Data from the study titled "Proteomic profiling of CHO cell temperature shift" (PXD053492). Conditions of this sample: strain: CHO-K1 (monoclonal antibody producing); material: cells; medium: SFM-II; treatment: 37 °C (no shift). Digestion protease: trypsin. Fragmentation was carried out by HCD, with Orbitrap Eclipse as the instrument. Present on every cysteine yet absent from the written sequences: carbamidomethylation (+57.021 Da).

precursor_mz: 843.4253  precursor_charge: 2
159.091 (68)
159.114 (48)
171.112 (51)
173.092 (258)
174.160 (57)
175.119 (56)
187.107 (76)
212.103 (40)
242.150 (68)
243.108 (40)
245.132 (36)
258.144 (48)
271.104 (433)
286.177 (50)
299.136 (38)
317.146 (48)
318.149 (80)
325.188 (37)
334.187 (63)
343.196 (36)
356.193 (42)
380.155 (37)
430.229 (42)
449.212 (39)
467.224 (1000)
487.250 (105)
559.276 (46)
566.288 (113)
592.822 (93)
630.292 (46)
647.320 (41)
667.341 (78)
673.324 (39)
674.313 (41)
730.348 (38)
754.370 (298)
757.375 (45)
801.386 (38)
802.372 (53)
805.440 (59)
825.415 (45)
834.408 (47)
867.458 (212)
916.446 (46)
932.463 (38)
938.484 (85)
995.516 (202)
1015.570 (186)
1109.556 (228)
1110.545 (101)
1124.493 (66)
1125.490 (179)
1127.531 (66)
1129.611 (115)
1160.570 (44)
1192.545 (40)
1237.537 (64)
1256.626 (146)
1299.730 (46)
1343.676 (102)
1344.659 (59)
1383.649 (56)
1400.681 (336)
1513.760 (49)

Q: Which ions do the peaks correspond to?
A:
| m/z | ion |
|---|---|
| 271.104 | y(2) |
| 467.224 | y(4) |
| 566.288 | y(5) |
| 667.341 | y(6) |
| 754.370 | y(7) |
| 867.458 | y(8) |
| 995.516 | y(10) |
| 1109.556 | y(11) |
| 1256.626 | y(12) |
| 1400.681 | y(14) |
| 1513.760 | y(15) |
| 173.092 | b(2) |
| 286.177 | b(3) |
| 343.196 | b(4) |
| 430.229 | b(5) |
| 449.212 | y(4)-H2O |
| 1383.649 | y(14)-NH3 |
| 325.188 | b(4)-H2O |
| 673.324 | b(7)-H2O |
| 674.313 | b(7)-NH3 |
| 730.348 | b(8)-H2O |
| 801.386 | b(9)-H2O |
| 802.372 | b(9)-NH3 |
| 171.112 | int. IG |
| 242.150 | int. AIG |
| 243.108 | int. NGA |
| 258.144 | int. IGS |
| 334.187 | int. PVH |
| 356.193 | int. NGAL |

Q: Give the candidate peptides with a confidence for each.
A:
1. TAIGSFNGALSTVPVHD - confident, 99%

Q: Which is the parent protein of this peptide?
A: Acetyl-CoA acetyltransferase, cytosolic (LOC100760000, G3HGP4), residues 16 to 32 (other genes whose proteins hold it: 1).

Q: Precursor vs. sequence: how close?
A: Since the calculated m/z is 843.4283, the error works out to -3.6 ppm.

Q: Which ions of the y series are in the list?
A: y2, y4, y5, y6, y7, y8, y10, y11, y12, y14 and y15.